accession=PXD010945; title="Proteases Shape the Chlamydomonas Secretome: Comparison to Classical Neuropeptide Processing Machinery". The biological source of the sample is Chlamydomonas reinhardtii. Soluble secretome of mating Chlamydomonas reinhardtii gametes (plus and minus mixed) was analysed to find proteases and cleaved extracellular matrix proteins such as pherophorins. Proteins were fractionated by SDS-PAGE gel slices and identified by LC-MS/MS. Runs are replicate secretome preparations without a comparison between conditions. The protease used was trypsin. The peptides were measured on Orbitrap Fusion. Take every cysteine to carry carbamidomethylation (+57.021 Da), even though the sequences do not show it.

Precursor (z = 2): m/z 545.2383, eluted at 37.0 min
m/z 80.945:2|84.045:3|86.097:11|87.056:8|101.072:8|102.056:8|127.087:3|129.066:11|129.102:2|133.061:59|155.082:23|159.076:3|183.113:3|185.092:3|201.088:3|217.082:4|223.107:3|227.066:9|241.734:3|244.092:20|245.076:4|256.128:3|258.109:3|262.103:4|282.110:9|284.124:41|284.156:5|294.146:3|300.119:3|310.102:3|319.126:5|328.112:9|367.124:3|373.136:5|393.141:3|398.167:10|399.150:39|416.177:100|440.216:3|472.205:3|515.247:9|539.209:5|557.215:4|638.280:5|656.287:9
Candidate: GAEDTTVPGEN (confidence 0.99)
Formula: C43H68N12O21; Precursor mass error: -0.1 ppm; Explained intensity: 79%; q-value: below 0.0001; Species: Chlamydomonas reinhardtii; Observed mass: 1088.462 Da; Order not shown by the fragments: G1-A2
Fragment ions: 416.18 y4 | 133.06 y1 | 284.12 int. PGE | 399.15 y4-NH3 | 155.08 int. PG | 244.09 y2-H2O | 129.07 b2 | 398.17 y4-H2O | 656.29 b7-H2O | 515.25 y5 | 101.07 a2 | 87.06 imm N | 102.06 imm E | 319.13 y3 | 373.14 b4 | 245.08 y2-NH3 | 217.08 int. DT | 262.10 y2 | 201.09 int. AE | 127.09 int. PG-CO | 258.11 b3 | 84.05 imm E-H2O